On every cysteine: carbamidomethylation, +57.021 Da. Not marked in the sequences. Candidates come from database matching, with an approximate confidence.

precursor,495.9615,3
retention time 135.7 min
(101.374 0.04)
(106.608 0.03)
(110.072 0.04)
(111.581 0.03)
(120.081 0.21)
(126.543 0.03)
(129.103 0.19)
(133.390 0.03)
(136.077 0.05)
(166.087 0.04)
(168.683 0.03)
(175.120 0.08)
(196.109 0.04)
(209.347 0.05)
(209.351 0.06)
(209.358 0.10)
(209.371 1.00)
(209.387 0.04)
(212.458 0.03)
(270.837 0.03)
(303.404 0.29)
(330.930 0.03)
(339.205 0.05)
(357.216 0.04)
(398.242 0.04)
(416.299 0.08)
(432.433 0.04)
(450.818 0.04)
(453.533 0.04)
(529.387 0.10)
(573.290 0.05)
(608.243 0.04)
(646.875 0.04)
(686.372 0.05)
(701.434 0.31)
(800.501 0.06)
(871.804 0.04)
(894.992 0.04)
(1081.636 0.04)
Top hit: [Formyl]-SKLESLVGDLIKR
ID confidence: moderate
Close rivals: S[Formyl]KLESLVGDLIKR (very weak)
Organism: Drosophila melanogaster
Peaks accounted for, assuming the first:
y6 701.434
y4 529.387
y1 175.120
y3 416.299
y7 800.501
b3-18 339.205
b5 573.290
b6 686.372
b3 357.216

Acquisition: organism=Drosophila melanogaster. Peptides were produced with trypsin as the protease. For these spectra the fragmentation method was HCD.